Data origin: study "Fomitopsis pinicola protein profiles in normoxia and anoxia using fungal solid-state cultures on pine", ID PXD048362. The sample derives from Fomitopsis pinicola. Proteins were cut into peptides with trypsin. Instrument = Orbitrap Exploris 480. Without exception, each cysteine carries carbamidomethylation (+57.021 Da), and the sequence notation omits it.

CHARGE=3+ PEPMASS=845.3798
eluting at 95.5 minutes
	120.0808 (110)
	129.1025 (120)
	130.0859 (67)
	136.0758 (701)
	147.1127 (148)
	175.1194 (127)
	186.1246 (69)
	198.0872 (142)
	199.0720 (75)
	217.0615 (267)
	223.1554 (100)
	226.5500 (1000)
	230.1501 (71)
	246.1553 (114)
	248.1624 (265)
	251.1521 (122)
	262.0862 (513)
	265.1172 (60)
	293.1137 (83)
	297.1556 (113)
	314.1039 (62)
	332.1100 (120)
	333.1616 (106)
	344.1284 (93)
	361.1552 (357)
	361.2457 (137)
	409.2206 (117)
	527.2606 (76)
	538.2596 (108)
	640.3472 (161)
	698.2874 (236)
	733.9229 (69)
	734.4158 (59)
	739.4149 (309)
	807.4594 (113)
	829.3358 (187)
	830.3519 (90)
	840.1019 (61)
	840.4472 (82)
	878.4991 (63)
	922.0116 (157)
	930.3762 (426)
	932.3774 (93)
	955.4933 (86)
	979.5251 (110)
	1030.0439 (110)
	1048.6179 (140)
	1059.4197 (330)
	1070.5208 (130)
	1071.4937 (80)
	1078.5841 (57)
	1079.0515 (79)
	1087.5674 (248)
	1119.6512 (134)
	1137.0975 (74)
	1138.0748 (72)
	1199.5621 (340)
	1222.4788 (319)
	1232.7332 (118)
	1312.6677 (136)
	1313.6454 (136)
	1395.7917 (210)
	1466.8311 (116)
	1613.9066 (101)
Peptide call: HIFELVTDDELYETMCEYAR 99%
Mods: only the fixed ones | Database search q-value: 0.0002 | Protein match: Uncharacterized protein (FOMPIDRAFT_161733, S8FP49) | Precursor neutral mass: 2533.118 Da
Peak annotations: y1 (175.1194), y2 (246.1553), y3 (409.2206), y4 (538.2596), y5 (698.2874), y6 (829.3358), y7 (930.3762), y8 (1059.4197), y9 (1222.4788), b2 (251.1521), b4 (527.2606), b5 (640.3472), b6 (739.4149), b7 (840.4472), b8 (955.4933), b9 (1070.5208), b10 (1199.5621), b11 (1312.6677), a2 (223.1554), internal YE-CO (265.1172), internal YE (293.1137), internal TDD (332.1100), F immonium (120.0808), Y immonium (136.0758)
Likely co-fragmented peptide: M[+15.9949]NVDTDTQFAYLAGIRDFVLTK/3 at m/z 845.43, with y1 (147.1127), y2 (248.1624), b2 (262.0862), b3 (361.1552), y3 (361.2457), y9 (1048.6179), y10 (1119.6512), y11 (1232.7332), y13 (1466.8311), y14 (1613.9066)